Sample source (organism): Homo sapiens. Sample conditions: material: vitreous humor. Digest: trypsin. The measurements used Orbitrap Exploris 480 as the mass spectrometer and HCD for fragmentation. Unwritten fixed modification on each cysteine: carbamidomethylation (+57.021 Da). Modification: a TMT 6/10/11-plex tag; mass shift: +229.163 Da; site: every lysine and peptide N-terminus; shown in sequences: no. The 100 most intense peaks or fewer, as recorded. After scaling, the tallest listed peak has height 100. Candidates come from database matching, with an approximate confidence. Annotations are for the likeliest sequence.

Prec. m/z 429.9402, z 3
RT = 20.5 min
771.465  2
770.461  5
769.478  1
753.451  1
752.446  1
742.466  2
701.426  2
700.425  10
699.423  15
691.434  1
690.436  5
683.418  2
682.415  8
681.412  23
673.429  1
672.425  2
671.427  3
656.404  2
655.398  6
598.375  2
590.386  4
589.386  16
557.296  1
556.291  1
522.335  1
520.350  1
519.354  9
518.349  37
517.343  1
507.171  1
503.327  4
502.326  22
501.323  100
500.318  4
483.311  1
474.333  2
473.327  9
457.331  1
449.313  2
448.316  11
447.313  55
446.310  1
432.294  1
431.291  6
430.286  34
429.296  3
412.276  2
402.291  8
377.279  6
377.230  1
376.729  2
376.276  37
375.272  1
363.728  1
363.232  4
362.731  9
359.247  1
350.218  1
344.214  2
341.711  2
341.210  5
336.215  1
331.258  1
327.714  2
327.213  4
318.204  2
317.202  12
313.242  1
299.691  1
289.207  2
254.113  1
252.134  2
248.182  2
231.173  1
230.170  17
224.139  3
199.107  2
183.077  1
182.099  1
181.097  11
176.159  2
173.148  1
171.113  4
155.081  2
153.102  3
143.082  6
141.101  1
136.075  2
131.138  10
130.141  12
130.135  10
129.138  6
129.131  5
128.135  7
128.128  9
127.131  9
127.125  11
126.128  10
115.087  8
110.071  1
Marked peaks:
mz,ion
376.276,y1 +K
447.313,y2 +A
518.349,y3 +A
589.386,y4 +A
690.436,y5 +T
317.202,b1 +S
501.323,b3 +LA
598.375,b4 +P
699.423,b5 +T
770.461,b6 +A
359.247,y1-NH3
769.478,y6-H2O
412.276,b2-H2O
483.311,b3-H2O
681.412,b5-H2O
752.446,b6-H2O
289.207,a1
402.291,a2
473.327,a3
671.427,a5
742.466,a6
115.087,int AA-CO
143.082,int AA
171.113,int PT-CO
181.097,int PT-H2O
199.107,int PT
230.170,cleaved tag
126.128,reporter
127.125,reporter
127.131,reporter
128.128,reporter
128.135,reporter
129.131,reporter
129.138,reporter
130.135,reporter
130.141,reporter
131.138,reporter
182.099,int PT-H2O iso1
231.173,cleaved tag iso1
318.204,b1 iso1
377.279,y1 iso1
448.316,y2 iso1
474.333,a3 iso1
502.326,b3 iso1
503.327,b3 iso2
519.354,y3 iso1
590.386,y4 iso1
672.425,a5 iso1
673.429,a5 iso2
682.415,b5-H2O iso1
683.418,b5-H2O iso2
691.434,y5 iso1
700.425,b5 iso1
701.426,b5 iso2
771.465,b6 iso1
Rank 1: SLAPTAAAK (confidence 99%)
Monoisotopic mass: 1286.7964 Da | Intensity explained: 82% | Taxon: Homo sapiens | Stretches of unproven order: L2-A3